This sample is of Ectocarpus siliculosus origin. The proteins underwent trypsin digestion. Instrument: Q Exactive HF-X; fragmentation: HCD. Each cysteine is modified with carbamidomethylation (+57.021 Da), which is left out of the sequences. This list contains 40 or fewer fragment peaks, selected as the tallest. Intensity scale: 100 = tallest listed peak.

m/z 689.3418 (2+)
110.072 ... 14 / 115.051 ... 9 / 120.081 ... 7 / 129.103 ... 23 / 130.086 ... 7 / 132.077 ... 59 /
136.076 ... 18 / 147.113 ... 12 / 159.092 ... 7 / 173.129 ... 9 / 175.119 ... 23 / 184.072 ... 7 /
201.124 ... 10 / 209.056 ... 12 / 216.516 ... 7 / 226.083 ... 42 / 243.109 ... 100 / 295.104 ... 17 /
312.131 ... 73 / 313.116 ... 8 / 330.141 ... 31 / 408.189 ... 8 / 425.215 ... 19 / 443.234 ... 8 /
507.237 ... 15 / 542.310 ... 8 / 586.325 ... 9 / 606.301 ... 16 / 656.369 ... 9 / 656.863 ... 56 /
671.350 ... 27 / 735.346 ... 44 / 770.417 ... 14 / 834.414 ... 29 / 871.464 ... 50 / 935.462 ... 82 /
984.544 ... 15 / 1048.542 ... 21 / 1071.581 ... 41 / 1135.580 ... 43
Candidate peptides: {"NQSITVEVNM[+15.9949]AR": 0.99}
Modifications: oxidation on M10
Calculated monoisotopic mass: 1376.6718 Da
Matched intensity: 71%
Backbone bonds with an ion: 8 of 11
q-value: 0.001
Protein's organism: Ectocarpus siliculosus
Residues whose order the peaks leave open: N1-Q2, N9-A11
Interpreted peaks: 173.129 [int SI-CO], 175.119 [y1], 201.124 [int SI], 226.083 [b2-NH3], 243.109 [b2], 312.131 [b3-H2O], 313.116 [b3-NH3], 330.141 [b3], 425.215 [b4-H2O], 443.234 [y4-CH4SO], 507.237 [y4], 606.301 [y5], 671.350 [y6-CH4SO], 735.346 [y6], 770.417 [y7-CH4SO], 834.414 [y7], 871.464 [y8-CH4SO], 935.462 [y8], 984.544 [y9-CH4SO], 1048.542 [y9], 1071.581 [y10-CH4SO], 1135.580 [y10]